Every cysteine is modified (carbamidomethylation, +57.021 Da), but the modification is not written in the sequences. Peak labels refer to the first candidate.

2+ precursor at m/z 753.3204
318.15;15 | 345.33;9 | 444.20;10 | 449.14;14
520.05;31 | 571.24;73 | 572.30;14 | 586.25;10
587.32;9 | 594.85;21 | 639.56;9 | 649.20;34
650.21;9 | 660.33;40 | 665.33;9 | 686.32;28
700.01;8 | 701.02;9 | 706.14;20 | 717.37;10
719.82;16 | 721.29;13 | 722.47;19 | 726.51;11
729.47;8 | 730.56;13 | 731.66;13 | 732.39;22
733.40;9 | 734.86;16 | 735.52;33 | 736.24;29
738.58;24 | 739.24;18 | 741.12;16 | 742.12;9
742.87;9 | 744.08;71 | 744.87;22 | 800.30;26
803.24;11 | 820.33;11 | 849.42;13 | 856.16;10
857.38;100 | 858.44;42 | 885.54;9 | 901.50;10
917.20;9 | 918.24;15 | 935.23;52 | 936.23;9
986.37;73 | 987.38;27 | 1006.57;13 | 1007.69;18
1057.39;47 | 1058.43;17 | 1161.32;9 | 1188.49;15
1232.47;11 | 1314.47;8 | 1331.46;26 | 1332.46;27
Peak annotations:
- 318.15: b3
- 449.14: b4
- 520.05: b5
- 571.24: y5
- 572.30: y5 isotope
- 594.85: y11^2+
- 649.20: b6
- 650.21: b6 isotope
- 660.33: y12^2+
- 686.32: y6
- 706.14: b7
- 744.08: precursor-H2O^2+
- 800.30: y7
- 803.24: b8-NH3
- 820.33: b8
- 857.38: y8
- 858.44: y8 isotope
- 917.20: b9-H2O
- 918.24: b9-NH3
- 935.23: b9
- 936.23: b9 isotope
- 986.37: y9
- 987.38: y9 isotope
- 1057.39: y10
- 1058.43: y10 isotope
- 1161.32: b11
- 1188.49: y11
- 1232.47: b12
- 1314.47: b13-NH3
- 1331.46: b13
- 1332.46: b13 isotope
What it could be:
* DAMMAEGNDPEAVR	confident
Mods: none; Calculated monoisotopic mass: 1504.6286 Da; Backbone bonds with an ion: 11 of 13; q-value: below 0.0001

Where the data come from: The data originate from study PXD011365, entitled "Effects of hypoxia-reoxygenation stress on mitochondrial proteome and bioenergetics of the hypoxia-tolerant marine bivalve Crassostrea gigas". The material is from Magallana gigas. The sample: material: gill mitochondria; extract: phosphoprotein-enriched mitochondrial proteins. Enzymatic digestion was performed using trypsin. MS2 resolution: low (0.5 m/z tolerance).